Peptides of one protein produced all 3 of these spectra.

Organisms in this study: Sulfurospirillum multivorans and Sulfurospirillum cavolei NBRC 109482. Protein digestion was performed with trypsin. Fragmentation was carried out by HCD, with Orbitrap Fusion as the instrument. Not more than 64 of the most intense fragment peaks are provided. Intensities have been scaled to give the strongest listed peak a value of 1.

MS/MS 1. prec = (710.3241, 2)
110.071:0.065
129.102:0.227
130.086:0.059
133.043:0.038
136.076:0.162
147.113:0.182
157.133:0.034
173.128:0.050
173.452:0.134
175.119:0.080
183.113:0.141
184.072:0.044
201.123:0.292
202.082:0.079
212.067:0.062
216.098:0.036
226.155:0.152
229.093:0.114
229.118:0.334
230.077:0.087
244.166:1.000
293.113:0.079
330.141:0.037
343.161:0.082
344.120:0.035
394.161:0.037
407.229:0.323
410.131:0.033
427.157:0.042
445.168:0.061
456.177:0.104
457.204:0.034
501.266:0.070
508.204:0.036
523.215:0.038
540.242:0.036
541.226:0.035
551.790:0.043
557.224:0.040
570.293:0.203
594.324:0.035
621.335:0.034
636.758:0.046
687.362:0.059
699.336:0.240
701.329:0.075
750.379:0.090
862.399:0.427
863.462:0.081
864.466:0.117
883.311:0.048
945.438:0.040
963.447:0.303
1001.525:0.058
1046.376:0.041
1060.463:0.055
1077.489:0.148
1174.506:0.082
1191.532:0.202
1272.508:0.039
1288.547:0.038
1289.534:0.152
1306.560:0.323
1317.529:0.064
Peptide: IDNNTYEYYPK [very strong, 99%]
Annotation:
y1-H2O	129.102
y1-NH3	130.086
imm(Y)	136.076
y1	147.113
a2	201.123
int. DN-CO	202.082
int. NT	216.098
y2-H2O	226.155
int. NN	229.093
b2	229.118
int. DN	230.077
y2	244.166
int. YE	293.113
int. NNT	330.141
b3	343.161
int. DNN	344.120
int. TYE	394.161
y3	407.229
int. DNNT	445.168
int. YEY	456.177
b4	457.204
int. NTYE	508.204
b5-H2O	540.242
b5-NH3	541.226
int. TYEY	557.224
y4	570.293
y5	699.336
y6	862.399
y7-H2O	945.438
y7	963.447
y8-NH3	1060.463
y8	1077.489
y9-NH3	1174.506
y9	1191.532
y10-H2O	1288.547
y10-NH3	1289.534
y10	1306.560

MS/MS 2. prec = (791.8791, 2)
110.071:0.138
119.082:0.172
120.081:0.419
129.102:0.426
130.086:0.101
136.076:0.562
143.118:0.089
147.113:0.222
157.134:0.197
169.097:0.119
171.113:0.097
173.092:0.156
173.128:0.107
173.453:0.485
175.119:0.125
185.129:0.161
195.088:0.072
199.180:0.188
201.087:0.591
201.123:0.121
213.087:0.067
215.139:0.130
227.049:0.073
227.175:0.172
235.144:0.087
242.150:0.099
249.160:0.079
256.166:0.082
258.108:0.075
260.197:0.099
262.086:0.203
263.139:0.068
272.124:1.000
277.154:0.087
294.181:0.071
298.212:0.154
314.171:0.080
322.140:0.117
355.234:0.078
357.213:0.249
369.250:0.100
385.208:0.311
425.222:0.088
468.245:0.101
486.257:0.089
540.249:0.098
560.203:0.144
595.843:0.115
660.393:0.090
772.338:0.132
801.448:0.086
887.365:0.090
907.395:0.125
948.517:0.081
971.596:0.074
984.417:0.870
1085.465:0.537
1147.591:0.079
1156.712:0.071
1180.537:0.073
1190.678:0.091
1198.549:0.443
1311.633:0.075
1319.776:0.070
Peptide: AEAILTPDTMDMFK [very strong, 99%]
Annotation:
imm(F)	120.081
y1-H2O	129.102
y1-NH3	130.086
y1	147.113
int. AI-CO	157.134
a2	173.092
int. AI	185.129
int. IL-CO	199.180
b2	201.087
int. PD	213.087
int. LT	215.139
int. IL	227.175
b3	272.124
y2-NH3	277.154
y2	294.181
int. AIL	298.212
int. EAI	314.171
a4	357.213
b4	385.208
y3	425.222
y4	540.249
int. PDTMD	560.203
y6	772.338
y7	887.365
y8	984.417
y9	1085.465
y10-H2O	1180.537
y10	1198.549
y11	1311.633

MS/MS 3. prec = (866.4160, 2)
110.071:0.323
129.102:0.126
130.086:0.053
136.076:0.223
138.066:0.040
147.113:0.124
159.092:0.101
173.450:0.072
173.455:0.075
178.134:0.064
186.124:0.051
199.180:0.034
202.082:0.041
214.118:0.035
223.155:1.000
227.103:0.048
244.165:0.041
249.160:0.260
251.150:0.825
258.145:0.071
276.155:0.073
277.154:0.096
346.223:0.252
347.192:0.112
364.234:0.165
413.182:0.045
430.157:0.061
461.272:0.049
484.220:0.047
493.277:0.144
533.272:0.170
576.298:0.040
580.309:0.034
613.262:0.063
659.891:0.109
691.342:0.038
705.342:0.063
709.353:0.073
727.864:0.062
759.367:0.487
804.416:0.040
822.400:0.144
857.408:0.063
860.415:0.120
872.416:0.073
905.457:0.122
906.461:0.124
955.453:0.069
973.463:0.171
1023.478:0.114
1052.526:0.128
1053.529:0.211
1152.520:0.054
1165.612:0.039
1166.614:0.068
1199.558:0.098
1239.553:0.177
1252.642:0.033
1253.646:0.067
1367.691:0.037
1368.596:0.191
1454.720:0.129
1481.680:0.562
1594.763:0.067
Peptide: HIIESEYTPEWAEK [very strong, 99%]
Annotation:
imm(H)	110.071
y1-H2O	129.102
y1-NH3	130.086
imm(Y)	136.076
y1	147.113
imm(W)	159.092
a2	223.155
int. PE	227.103
b2	251.150
y2-H2O	258.145
y2	276.155
b3-H2O	346.223
y3	347.192
b3	364.234
int. PEW	413.182
int. PEWA	484.220
b4	493.277
y4	533.272
b5	580.309
int. PEWAE	613.262
b6-H2O	691.342
b6	709.353
y6	759.367
precursor-H2O 2+	857.408
y7	860.415
b7	872.416
b8-H2O	955.453
b8	973.463
y8	1023.478
y9	1152.520
b10	1199.558
y10	1239.553
y11	1368.596
y12	1481.680
y13	1594.763

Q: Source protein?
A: Polysulfide reductase, chain A (SMUL_3275, A0AA86APE7, Sulfurospirillum multivorans).

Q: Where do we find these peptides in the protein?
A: AEAILTPDTMDMFK (213-226), HIIESEYTPEWAEK (295-308), IDNNTYEYYPK (600-610).

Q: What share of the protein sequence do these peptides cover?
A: The covered part amounts to 39 of 807 residues (5%).